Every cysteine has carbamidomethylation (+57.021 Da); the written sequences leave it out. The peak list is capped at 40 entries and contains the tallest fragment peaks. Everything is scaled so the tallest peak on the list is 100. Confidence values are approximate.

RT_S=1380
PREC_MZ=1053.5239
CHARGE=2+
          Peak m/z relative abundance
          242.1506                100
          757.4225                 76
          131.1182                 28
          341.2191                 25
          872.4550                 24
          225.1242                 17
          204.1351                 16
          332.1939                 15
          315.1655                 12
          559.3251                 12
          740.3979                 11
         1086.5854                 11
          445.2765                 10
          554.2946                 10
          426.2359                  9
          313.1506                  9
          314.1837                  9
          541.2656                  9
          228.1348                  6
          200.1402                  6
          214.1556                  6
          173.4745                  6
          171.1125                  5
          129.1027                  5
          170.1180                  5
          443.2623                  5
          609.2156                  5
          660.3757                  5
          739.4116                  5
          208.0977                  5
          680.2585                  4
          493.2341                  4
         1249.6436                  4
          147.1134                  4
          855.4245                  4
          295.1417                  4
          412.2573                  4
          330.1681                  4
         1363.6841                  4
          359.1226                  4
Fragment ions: 129.1027 y1-H2O, 147.1134 y1, 171.1125 internal VA, 200.1402 internal QV-CO, 204.1351 y2, 214.1556 a2, 225.1242 b2-NH3, 228.1348 internal QV, 242.1506 b2, 295.1417 internal PTN-H2O, 313.1506 internal PTN, 314.1837 y3-H2O, 315.1655 y3-NH3, 330.1681 internal K[hydroxyisobutyryl]D, 332.1939 y3, 341.2191 b3, 359.1226 internal DEN, 412.2573 b4, 426.2359 internal PTNL, 445.2765 y4, 493.2341 internal YK[hydroxyisobutyryl]D, 554.2946 internal PTNLQ, 559.3251 y5, 660.3757 y6, 739.4116 y7-H2O, 740.3979 y7-NH3, 757.4225 y7, 855.4245 y8-NH3, 872.4550 y8, 1086.5854 y9, 1249.6436 y10, 1363.6841 y11
Interpretation: LQVASDENYK[hydroxyisobutyryl]DPTNLQGK, probability 90%
Mods: hydroxyisobutyrylation on K10; Calculated monoisotopic mass: 2105.0277 Da; Bonds covered: 14 of 17; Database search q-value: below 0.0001; From protein: Spectrin alpha chain, non-erythrocytic 1 (Sptan1, P16546); Neutral mass: 2105.033 Da

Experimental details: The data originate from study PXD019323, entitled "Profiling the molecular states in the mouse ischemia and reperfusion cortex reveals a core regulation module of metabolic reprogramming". Sample species: Mus musculus. Protease: trypsin. Recorded with HCD fragmentation (instrument: Q Exactive Plus).